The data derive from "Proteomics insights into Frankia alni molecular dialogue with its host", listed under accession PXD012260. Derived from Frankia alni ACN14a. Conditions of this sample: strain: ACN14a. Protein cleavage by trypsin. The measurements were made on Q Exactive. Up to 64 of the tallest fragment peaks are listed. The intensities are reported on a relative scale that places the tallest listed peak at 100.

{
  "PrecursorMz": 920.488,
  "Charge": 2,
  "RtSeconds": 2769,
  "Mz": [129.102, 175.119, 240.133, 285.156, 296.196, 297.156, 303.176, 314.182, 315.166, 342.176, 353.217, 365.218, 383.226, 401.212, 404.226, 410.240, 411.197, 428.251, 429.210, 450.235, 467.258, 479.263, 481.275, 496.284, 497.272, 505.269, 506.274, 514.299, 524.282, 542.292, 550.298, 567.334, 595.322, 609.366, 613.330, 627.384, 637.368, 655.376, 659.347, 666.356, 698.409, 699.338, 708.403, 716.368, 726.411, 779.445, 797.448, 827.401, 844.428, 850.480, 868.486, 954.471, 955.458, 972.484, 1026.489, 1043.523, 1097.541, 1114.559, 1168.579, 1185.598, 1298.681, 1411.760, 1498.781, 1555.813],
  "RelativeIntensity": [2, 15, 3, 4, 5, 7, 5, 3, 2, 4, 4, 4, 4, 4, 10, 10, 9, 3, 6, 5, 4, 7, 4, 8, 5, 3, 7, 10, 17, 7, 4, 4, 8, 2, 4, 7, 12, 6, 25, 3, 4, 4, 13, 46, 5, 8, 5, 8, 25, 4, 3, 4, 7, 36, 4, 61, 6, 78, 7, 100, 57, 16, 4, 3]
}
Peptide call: GGLGGSLLAAAQQGPGTTQR, confident
Backbone bonds with an ion: 15 of 19
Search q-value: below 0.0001
Taxon: Frankia alni
Neutral mass: 1838.961 Da
Assigned peaks: 175.119 [y1], 285.156 [b4], 303.176 [y2], 314.182 [a5], 315.166 [internal LGGS], 342.176 [b5], 401.212 [a6], 404.226 [y3], 411.197 [b6-18], 429.210 [b6], 505.269 [y4], 514.299 [a7], 524.282 [b7-18], 542.292 [b7], 627.384 [a8], 637.368 [b8-18], 655.376 [b8], 659.347 [y6], 699.338 [y7-17], 708.403 [b9-18], 716.368 [y7], 726.411 [b9], 779.445 [b10-18], 797.448 [b10], 827.401 [y8-17], 844.428 [y8], 850.480 [b11-18], 868.486 [b11], 954.471 [y9-18], 955.458 [y9-17], 972.484 [y9], 1026.489 [y10-17], 1043.523 [y10], 1097.541 [y11-17], 1114.559 [y11], 1168.579 [y12-17], 1185.598 [y12], 1298.681 [y13], 1411.760 [y14], 1498.781 [y15], 1555.813 [y16]